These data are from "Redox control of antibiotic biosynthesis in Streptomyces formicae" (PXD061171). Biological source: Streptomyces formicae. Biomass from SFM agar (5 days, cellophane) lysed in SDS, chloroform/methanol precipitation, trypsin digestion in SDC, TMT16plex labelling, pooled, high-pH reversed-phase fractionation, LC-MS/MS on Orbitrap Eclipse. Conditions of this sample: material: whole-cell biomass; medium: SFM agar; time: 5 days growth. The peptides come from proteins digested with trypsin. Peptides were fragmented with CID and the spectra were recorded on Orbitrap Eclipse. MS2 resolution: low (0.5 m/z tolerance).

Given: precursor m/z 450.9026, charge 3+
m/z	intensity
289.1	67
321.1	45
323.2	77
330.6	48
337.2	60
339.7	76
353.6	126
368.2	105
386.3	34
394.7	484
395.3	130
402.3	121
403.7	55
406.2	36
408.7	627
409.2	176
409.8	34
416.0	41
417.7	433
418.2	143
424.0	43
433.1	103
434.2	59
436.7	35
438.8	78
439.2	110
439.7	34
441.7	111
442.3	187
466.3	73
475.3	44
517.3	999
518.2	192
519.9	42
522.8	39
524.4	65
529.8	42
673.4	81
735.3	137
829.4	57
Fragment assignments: y2 at 289.1, y6^2+ at 337.2, b5^2+ at 368.2, y7^2+ at 394.7, y3 at 402.3, b6-H2O^2+ at 408.7, b6^2+ at 417.7, b7-H2O^2+ at 466.3, b7^2+ at 475.3, y4 at 517.3, y4 13C at 518.2, b8-H2O^2+ at 522.8, y6 at 673.4, b5 at 735.3
Likeliest peptide: [+304.2071]-GNSDGVDINR
Assignment confidence: 0.99
Other candidates: none
Formula: C48[13C]7H92N16[15N]2O21 | Monoisotopic mass: 1349.6860 Da | Matched intensity: 64% | Source protein: Putative carboxypeptidase (KY5_7109, A0A291QKS6) | Observed mass: 1349.686 Da | Order taken from the database: G1-S3, N9-R10